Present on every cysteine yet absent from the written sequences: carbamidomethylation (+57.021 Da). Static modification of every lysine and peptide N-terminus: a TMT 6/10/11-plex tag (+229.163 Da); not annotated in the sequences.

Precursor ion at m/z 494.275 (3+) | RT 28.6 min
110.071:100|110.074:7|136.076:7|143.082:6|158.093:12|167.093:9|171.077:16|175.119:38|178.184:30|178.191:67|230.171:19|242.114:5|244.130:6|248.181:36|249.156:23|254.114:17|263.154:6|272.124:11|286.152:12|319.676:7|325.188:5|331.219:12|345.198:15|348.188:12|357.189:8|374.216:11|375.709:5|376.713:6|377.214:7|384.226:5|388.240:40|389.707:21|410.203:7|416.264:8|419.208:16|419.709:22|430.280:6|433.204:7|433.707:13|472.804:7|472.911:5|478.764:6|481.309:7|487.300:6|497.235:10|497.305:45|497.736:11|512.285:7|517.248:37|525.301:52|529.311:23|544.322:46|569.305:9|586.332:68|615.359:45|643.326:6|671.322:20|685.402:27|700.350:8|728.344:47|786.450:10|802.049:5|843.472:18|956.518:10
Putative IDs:
  TGHP(ox)GTVGP(ox)AGIR 0.90
Matched intensity: 51%; Backbone bonds with an ion: 10 of 12; Source protein: Collagen alpha-2(I) chain (COL1A2, P08123); Residues: 1068-1080; Precursor neutral mass: 1479.803 Da
Annotation:
110.071 → imm. H
586.332 → y6
525.301 → b3
497.305 → a3
388.240 → b2
175.119 → y1
685.402 → y7
529.311 → y5
389.707 → b6-H2O(2+)
230.171 → tag ion
843.472 → y9
254.114 → int P(ox)GT-H2O
171.077 → int P(ox)G
348.188 → b5(2+)
331.219 → b1
158.093 → y1-NH3
272.124 → int P(ox)GT
956.518 → y10
786.450 → y8
569.305 → y6-NH3
416.264 → y4
512.285 → y5-NH3
319.676 → b4(2+)
263.154 → b3(2+)
143.082 → int P(ox)G-CO
478.764 → y10(2+)
242.114 → int GP(ox)A

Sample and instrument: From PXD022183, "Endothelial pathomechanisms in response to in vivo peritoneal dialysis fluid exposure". Species: Homo sapiens. The protease here was trypsin. Instrument used: Q Exactive. Fragmentation used: HCD.